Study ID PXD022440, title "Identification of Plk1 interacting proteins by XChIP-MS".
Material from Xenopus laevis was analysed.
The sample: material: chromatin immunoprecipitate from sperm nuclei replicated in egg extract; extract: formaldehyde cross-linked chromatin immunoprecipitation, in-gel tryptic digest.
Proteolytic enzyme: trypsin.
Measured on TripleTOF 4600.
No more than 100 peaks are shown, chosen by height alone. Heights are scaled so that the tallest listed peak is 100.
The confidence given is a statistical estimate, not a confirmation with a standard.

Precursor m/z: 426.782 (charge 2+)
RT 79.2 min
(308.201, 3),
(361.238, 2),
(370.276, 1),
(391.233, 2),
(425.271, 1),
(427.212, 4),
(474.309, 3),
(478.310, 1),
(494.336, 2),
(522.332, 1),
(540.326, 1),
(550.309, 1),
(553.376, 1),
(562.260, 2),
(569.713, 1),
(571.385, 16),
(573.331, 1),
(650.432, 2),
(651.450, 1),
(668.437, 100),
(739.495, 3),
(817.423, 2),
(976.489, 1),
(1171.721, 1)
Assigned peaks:
* 361.238 = y3
* 571.385 = y5
* 668.437 = y6
* 553.376 = y5-H2O
* 650.432 = y6-H2O
* 474.309 = b5-H2O
* 522.332 = int PPLTI
First choice: LAPPLTIK (0.90)
Modified residues: none | Chemical formula: C41H73N9O10 | Explained intensity: 82% | Backbone bonds with an ion: 3 of 7 | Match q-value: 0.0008 | Residues whose order the peaks leave open: L1-A2, P4-L5, T6-K8